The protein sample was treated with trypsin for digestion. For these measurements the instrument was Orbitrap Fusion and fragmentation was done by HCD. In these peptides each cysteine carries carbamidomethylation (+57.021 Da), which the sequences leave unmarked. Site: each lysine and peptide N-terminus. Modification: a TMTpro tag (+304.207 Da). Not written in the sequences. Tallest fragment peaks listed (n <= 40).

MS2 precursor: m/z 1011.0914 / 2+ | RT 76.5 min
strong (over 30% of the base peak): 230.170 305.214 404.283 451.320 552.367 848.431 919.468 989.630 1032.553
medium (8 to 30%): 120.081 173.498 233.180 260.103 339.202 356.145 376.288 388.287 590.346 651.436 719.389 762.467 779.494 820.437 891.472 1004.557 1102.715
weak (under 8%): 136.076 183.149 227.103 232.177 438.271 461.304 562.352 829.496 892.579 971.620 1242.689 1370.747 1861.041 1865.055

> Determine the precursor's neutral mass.
In daltons, 2020.168, from (m/z − 1.00728) × 2.

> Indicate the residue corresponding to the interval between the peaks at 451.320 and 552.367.
Observed 101.047, residue mass 101.048, matched to threonine (T).

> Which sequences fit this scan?
VGEEEALPLQVTK
Probability: 0.99

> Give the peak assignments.
y1 (451.320); y2 (552.367); y3 (651.436); y4 (779.494); y5 (892.579); y6 (989.630); y7 (1102.715); b1 (404.283); b2 (461.304); b3 (590.346); b4 (719.389); b5 (848.431); b6 (919.468); b7 (1032.553); b9 (1242.689); b10 (1370.747); y4-NH3 (762.467); y6-H2O (971.620); a1 (376.288); a3 (562.352); a5 (820.437); a6 (891.472); a7 (1004.557); int. PLQ (339.202); int. PLQV (438.271); tag ion (305.214)

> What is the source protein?
Protein transport protein sec16 (Sec16a, A0A8I5ZPJ7), residues 811 to 823.